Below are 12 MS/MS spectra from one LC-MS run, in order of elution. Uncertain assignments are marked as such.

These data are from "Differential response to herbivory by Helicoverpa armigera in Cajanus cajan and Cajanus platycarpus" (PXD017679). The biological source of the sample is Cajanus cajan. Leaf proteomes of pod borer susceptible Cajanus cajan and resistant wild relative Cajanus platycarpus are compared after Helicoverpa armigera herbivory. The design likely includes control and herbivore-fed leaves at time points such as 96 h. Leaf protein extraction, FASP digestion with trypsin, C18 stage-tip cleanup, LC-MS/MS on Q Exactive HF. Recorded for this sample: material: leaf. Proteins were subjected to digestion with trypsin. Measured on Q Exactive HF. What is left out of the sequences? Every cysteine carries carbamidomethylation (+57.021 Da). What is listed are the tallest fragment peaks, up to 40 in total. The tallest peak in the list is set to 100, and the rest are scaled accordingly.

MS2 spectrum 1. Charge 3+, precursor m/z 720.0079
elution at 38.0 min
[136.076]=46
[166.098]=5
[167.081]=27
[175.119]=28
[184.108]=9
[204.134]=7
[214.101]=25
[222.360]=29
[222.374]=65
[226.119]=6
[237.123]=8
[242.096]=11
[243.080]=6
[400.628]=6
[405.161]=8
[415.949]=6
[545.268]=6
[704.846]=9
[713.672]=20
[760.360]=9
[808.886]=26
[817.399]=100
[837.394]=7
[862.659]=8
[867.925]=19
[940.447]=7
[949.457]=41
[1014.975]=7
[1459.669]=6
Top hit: QMYTPQQEKEEYEAARR picked at isotope +1
Chance of being right: 90%
Next best: nothing close
Formula: C91H141N27O32S
Monoisotopic mass: 2155.9957 Da
Bond coverage: 6 of 16
From protein: Uncharacterized protein (KK1_033808, A0A151RQ57)
Annotation:
817.399 y13++
136.076 imm. Y
949.457 y15++
175.119 y1
808.886 y13-NH3++
713.672 precursor-H2O+++
867.925 y14++
242.096 b2-H2O
704.846 y11++
760.360 y12-NH3++
405.161 b3-H2O
940.447 y15-H2O++
1014.975 y16++
243.080 b2-NH3
226.119 internal-PQ

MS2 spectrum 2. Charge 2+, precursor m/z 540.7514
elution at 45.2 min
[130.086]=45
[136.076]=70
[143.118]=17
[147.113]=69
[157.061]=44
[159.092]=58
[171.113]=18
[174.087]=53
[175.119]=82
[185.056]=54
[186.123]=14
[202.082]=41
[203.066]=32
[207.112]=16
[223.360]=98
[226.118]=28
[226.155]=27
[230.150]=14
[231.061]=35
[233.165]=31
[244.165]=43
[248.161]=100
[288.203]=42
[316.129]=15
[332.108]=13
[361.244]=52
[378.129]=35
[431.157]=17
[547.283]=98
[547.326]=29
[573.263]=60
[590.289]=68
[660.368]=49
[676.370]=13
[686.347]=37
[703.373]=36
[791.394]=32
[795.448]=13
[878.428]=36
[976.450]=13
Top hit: NSSDEWLTK picked at isotope +1
Chance of being right: 70%
Next best: N(deam)SSDEWLTK (confidence 20%)
From protein: Gibberellin receptor GID1L2 (KK1_036636, A0A151RHK8)
Annotation for the first candidate:
248.161 y2
147.113 y1
159.092 imm. W
185.056 b2-NH3
174.087 a2
361.244 y3
130.086 y1-NH3
202.082 b2
878.428 y7
791.394 y6
547.326 y4
431.157 internal-DEW
230.150 y2-H2O
332.108 internal-SDE
676.370 y5

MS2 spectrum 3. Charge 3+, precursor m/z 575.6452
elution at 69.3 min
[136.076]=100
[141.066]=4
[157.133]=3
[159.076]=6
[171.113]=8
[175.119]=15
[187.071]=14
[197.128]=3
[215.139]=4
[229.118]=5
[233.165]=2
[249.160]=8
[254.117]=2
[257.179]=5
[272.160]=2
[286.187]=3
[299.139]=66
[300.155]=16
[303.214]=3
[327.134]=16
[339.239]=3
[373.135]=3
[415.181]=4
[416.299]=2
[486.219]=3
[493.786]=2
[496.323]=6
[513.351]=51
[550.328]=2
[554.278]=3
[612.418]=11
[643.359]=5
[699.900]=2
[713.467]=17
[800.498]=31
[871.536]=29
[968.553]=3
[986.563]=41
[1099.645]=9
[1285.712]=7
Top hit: YYIGEIDASTVPVK(me)R
Chance of being right: 25%
Next best: anything else (confidence 75%)
Annotation:
136.076 imm. Y
299.139 a2
513.351 y4
986.563 y9
800.498 y7
871.536 y8
713.467 y6
327.134 b2
300.155 internal-IGE
175.119 y1
187.071 internal-GE
612.418 y5
1099.645 y10
171.113 internal-IG
1285.712 y12
496.323 y4-NH3
159.076 internal-AS
229.118 internal-ID
643.359 y12++
257.179 y4++
415.181 internal-GEID
141.066 internal-AS-H2O
197.128 internal-VP
968.553 y9-H2O
339.239 internal-PVK(me)
550.328 y10++
416.299 y3
699.900 y13++
493.786 y9++

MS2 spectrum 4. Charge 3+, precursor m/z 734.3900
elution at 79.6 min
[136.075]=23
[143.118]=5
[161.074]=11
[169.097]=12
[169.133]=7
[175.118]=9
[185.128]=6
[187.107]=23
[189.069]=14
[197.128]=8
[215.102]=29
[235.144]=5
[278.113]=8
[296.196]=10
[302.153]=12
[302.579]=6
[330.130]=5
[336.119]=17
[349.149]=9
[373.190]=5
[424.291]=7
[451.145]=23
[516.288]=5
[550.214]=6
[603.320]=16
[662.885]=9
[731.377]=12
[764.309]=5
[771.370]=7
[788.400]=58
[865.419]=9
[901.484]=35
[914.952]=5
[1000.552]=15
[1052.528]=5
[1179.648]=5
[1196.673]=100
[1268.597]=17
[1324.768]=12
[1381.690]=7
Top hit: VDVDGYDIKPVVLGQSNNLR
Chance of being right: 99%
Next best: nothing close
Formula: C96H157N27O32
Monoisotopic mass: 2200.1488 Da
Bond coverage: 11 of 19
From protein: Protease Do-like 5, chloroplastic (KK1_031536, A0A151RWA2)
Annotation:
1196.673 y11
788.400 y7
901.484 y8
215.102 b2
451.145 internal-DGYD
187.107 a2
136.075 imm. Y
336.119 internal-DGY
603.320 y5
1000.552 y9
731.377 y6
1324.768 y12
296.196 internal-PVV
662.885 y12++
175.118 y1
197.128 internal-PV
771.370 y7-NH3
424.291 internal-KPVV
169.133 internal-PV-CO
1179.648 y11-NH3
516.288 y4
764.309 b7
330.130 internal-DVD

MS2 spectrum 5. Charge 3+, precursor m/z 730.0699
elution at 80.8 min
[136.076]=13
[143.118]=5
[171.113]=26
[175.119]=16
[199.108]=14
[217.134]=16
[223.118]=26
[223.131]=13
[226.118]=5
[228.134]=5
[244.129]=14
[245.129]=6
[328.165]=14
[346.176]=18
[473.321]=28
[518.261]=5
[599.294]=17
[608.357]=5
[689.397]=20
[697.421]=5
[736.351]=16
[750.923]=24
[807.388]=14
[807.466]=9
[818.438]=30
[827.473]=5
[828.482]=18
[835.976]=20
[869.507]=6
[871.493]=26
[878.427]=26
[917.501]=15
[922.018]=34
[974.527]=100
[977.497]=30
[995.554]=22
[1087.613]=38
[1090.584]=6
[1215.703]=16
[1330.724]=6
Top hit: TPFTAGLGLDKIGVETDK(me)VGR
Chance of being right: 75%
Next best: TPFTAGLGLDKIGVETD(me)KVGR (confidence 10%); anything else (confidence 15%)
From protein: dihydrolipoyl dehydrogenase (KK1_025543, A0A151SCV7)
Annotation for the first candidate:
974.527 y9
1087.613 y10
922.018 y18++
818.438 y7
473.321 y4
871.493 y17++
171.113 a2
750.923 y14++
995.554 y19++
835.976 y16++
689.397 y6
346.176 b3
175.119 y1
1215.703 y11
217.134 internal-PF-CO
917.501 y8
199.108 b2
328.165 b3-H2O
244.129 internal-DK
807.466 y15++
1330.724 y12
245.129 internal-PF
608.357 y11++
518.261 b5
228.134 internal-GLG

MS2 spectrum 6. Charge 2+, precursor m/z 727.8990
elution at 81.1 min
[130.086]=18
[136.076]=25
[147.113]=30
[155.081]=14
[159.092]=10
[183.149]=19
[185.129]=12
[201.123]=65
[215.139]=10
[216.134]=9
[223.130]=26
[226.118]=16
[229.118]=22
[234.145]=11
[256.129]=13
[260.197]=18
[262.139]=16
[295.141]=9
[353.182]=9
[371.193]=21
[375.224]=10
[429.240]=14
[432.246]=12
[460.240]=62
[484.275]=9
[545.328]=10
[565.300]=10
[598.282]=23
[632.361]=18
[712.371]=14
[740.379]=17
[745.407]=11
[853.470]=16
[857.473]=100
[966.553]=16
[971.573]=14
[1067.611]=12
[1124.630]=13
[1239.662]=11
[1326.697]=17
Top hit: DLTGPLPQSIGDLK picked at isotope +1
Chance of being right: 99%
Next best: nothing close
Formula: C64H108N16O22
Monoisotopic mass: 1452.7824 Da
Bond coverage: 10 of 13
From protein: non-specific serine/threonine protein kinase (KK1_026020, A0A151SBJ9)
Annotation:
857.473 y8
201.123 a2
147.113 y1
598.282 internal-PQSIGD
229.118 b2
130.086 y1-NH3
632.361 y6
260.197 y2
226.118 internal-PQ
155.081 internal-GP
429.240 y8++
1124.630 y11
256.129 internal-TGP
1067.611 y10
432.246 y4
375.224 y3
215.139 internal-LT
545.328 y5

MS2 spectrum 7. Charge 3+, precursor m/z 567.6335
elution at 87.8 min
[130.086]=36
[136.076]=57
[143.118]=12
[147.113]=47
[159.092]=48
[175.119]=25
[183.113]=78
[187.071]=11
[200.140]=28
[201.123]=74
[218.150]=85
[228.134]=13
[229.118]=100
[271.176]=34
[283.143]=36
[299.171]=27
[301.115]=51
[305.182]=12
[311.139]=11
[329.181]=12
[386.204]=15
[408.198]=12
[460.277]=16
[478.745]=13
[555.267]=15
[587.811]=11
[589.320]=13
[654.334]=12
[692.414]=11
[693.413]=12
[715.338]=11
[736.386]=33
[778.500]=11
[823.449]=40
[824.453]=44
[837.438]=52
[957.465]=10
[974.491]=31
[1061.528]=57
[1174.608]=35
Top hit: not identified

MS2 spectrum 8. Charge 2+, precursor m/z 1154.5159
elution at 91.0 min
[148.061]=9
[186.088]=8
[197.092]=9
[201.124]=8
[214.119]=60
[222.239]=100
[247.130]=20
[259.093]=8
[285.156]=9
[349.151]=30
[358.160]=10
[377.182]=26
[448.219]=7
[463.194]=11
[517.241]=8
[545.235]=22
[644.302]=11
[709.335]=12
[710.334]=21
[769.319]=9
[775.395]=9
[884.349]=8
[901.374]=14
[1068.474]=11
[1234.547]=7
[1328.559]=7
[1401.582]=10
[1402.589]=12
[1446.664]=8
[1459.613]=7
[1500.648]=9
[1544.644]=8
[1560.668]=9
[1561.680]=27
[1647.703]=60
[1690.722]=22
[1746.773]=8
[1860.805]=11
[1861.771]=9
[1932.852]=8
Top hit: VNYANVSTNNYALDEIEEVE with a sodium ion in place of a proton (+21.982 Da); the site is not settled
Chance of being right: 90%
Next best: nothing close
From protein: Uncharacterized protein (KK1_035728, A0A151RJW2)
Annotation:
1647.703 y14
214.119 b2
349.151 internal-NYA
377.182 b3
545.235 b5-NH3
1690.722 b15
247.130 y2
1860.805 y16
463.194 internal-NYAN
1068.474 y9
644.302 b6-NH3
358.160 y3-H2O
285.156 internal-ANV
197.092 b2-NH3
1560.668 y13
769.319 y6
148.061 y1
884.349 y7
259.093 internal-EE
1932.852 b17
186.088 internal-AN
1746.773 y15
1459.613 y12
1328.559 y11-NH3
448.219 b4

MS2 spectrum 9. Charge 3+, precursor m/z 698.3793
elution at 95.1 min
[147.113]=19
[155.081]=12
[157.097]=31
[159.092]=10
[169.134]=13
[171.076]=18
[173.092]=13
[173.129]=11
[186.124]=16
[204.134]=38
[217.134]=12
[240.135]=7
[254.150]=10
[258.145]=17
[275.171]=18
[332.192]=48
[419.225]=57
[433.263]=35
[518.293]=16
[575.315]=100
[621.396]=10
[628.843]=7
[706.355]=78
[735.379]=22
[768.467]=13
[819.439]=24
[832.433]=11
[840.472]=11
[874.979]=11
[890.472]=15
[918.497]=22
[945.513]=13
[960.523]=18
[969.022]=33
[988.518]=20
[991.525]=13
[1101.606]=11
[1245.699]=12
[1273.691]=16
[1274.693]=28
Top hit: GVTSSFRPGVLTALMGVSGAGK picked at isotope +1
Chance of being right: 99%
Next best: nothing close
Formula: C91H154N26O28S
Monoisotopic mass: 2091.1147 Da
Bond coverage: 16 of 21
From protein: ABC transporter G family member 36 (KK1_000322, A0A151SHB4)
Annotation:
575.315 y7
706.355 y8
419.225 y5
332.192 y4
204.134 y2
157.097 b2
1274.693 b13 M+1
819.439 y9
735.379 b7
988.518 b10
147.113 y1
960.523 a10
275.171 y3
258.145 b3
1273.691 b13
186.124 y2-H2O
518.293 y6
890.472 y10
173.092 internal-TA
991.525 y11
155.081 internal-PG
1245.699 a13
832.433 b8
1101.606 b11
254.150 internal-PGV
240.135 b3-H2O

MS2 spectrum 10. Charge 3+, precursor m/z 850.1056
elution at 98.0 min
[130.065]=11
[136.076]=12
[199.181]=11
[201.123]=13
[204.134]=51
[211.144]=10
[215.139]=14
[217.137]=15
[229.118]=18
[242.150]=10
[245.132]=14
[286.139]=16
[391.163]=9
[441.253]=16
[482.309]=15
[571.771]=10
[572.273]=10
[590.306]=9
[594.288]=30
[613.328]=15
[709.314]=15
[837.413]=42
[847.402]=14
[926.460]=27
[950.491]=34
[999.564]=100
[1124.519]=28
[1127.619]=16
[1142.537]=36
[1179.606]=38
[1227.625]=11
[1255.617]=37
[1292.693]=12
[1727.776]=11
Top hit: DDLRLPTDESLLTQIKDGFADGK picked at isotope +1
Chance of being right: 90%
Next best: nothing close
Formula: C110H179N29O40
Monoisotopic mass: 2546.2864 Da
Bond coverage: 10 of 22
From protein: Eukaryotic translation initiation factor 5A (KK1_001687, A0A151SL27)
Annotation:
204.134 y2
837.413 y8
1179.606 y11
1255.617 b11
1142.537 b10
950.491 y9
594.288 y6
1124.519 b10-H2O
926.460 b8
229.118 internal-DL
613.328 b5
709.314 y7
215.139 internal-LT
201.123 internal-SL
1292.693 y12
1227.625 a11
242.150 internal-QI
211.144 internal-LP
572.273 b10++ M+1
571.771 b10++
590.306 y11++
391.163 internal-DGFA

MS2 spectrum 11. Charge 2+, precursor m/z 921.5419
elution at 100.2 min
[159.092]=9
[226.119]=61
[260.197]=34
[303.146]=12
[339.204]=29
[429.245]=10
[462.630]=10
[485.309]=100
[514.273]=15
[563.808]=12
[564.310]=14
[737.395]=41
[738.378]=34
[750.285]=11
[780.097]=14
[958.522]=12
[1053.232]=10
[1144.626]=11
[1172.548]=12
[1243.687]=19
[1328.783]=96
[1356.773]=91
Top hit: YRPTMPVISVVIPQLK picked at isotope +1
Chance of being right: 90%
Next best: nothing close
Formula: C86H145N21O21S
Monoisotopic mass: 1840.0645 Da
Bond coverage: 5 of 15
From protein: Pyruvate kinase (KK1_029328, A0A151S2F3)
Annotation:
485.309 y4
1328.783 a12
1356.773 b12
226.119 internal-PQ
260.197 y2
339.204 internal-IPQ
1243.687 b11
514.273 b9-H2O++
564.310 b10-H2O++ M+1
563.808 b10-H2O++
303.146 b2-NH3
958.522 b8
1144.626 b10

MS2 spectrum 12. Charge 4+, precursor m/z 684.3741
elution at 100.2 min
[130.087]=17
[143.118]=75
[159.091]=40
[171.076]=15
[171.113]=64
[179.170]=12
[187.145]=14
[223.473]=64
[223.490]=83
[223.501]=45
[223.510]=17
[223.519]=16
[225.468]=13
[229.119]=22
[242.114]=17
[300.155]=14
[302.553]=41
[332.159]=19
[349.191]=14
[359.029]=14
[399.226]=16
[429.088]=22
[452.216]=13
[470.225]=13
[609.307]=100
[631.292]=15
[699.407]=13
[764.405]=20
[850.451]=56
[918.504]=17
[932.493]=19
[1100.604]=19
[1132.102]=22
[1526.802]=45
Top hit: VASTIDAVLLSHPDTLHLGALPYAMK picked at isotope +1
Chance of being right: 90%
Next best: nothing close
Formula: C124H201N31O36S
Monoisotopic mass: 2732.4571 Da
Bond coverage: 6 of 25
From protein: Cleavage and polyadenylation specificity factor subunit 2 (KK1_011623, A0A151TEB2)
Annotation:
609.307 y5
143.118 a2
171.113 b2
850.451 y8
1526.802 y14
229.119 internal-ID
932.493 y17++
332.159 internal-PYA
130.087 y1-NH3
399.226 internal-IDAV
349.191 y3
300.155 internal-IDA